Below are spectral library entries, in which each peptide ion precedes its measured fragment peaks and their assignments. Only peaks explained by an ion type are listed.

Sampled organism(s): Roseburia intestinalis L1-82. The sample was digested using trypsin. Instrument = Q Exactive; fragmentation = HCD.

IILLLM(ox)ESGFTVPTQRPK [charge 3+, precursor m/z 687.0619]
147.113 | 6 "y1"; 169.133 | 3 "int VP-CO"; 171.113 | 3 "int PT-CO"; 173.128 | 5 "int TV-CO"; 197.128 | 7 "int VP"; 199.108 | 4 "int PT"; 199.180 | 83 "a2"; 201.123 | 5 "int TV"; 227.175 | 73 "b2"; 230.114 | 4 "int TQ"
244.166 | 6 "y2"; 261.127 | 5 "int LM(ox)"; 277.085 | 7 "int M(ox)E"; 340.259 | 28 "b3"; 363.717 | 14 "y6 2+"; 374.211 | 4 "int LLM(ox)"; 390.169 | 6 "int LM(ox)E"; 400.266 | 4 "y3"; 453.343 | 5 "b4"; 483.268 | 7 "int PTQR"
487.295 | 3 "int LLLM(ox)"; 528.324 | 6 "y4"; 629.373 | 10 "y5"; 708.413 | 3 "y6-H2O"; 709.396 | 6 "y6-NH3"; 715.376 | 3 "y13-CH4SO 2+"; 726.426 | 100 "y6"; 747.378 | 5 "y13 2+"; 771.914 | 5 "y14-CH4SO 2+"; 803.916 | 7 "y14 2+"
825.496 | 11 "y7"; 926.546 | 11 "y8"; 1073.609 | 4 "y9"; 1130.628 | 9 "y10"; 1217.668 | 9 "y11"; 1346.702 | 9 "y12"; 1429.751 | 3 "y13-CH4SO"
Reliability: 0.99